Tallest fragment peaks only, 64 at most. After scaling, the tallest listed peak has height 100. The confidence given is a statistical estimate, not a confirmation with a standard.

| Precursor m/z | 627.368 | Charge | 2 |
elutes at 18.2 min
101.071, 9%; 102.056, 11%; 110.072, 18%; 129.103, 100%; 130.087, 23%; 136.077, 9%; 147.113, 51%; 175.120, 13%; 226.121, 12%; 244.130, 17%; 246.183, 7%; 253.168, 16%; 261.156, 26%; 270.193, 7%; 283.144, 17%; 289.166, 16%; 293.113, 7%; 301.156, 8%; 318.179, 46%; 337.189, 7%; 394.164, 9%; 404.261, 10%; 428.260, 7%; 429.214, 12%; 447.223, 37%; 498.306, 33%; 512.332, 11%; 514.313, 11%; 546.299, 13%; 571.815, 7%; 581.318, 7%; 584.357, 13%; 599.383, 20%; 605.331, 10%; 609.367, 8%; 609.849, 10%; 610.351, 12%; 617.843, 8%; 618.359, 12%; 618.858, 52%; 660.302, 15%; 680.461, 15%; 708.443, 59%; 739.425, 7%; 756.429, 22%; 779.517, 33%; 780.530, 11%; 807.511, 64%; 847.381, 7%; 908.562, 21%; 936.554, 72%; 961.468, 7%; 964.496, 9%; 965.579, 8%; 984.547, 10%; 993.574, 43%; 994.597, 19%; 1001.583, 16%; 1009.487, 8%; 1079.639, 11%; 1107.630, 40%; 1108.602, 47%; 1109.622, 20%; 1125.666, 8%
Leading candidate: LRVEPLVEGNK, 99%
Monoisotopic mass: 1252.7139 Da
Share of listed intensity explained: 65%
Bond coverage: 7 of 10
Residues whose order the peaks leave open: L1-R2, V3-E4, P5-L6
Peaks accounted for: y1 = 147.113, y2 = 261.156, y3 = 318.179, y4 = 447.223, y5 = 546.299, y7 = 756.429, y9 = 984.547, b2 = 270.193, b4 = 498.306, b6 = 708.443, b7 = 807.511, b7 2+ = 404.261, b8 = 936.554, b9 = 993.574, b10 = 1107.630, y1-H2O = 129.103, y1-NH3 = 130.087, y2-NH3 = 244.130, y3-NH3 = 301.156, y4-H2O = 429.214, b2-NH3 = 253.168, a7 = 779.517, a8 = 908.562, a9 = 965.579, precursor-H2O 2+ = 618.359, precursor-NH3 2+ = 618.858, immonium E = 102.056

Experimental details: Source species: Desulfofundulus sp. TPOSR. Sample conditions: strain: TPOSR (DSM 110707); genome: GCF_011393055.1; material: cells; treatment: lactate (20 mM) as electron donor; time: mid-exponential phase. Proteolysis: trypsin. Instrument: Orbitrap Exploris 480 (fragmentation by HCD).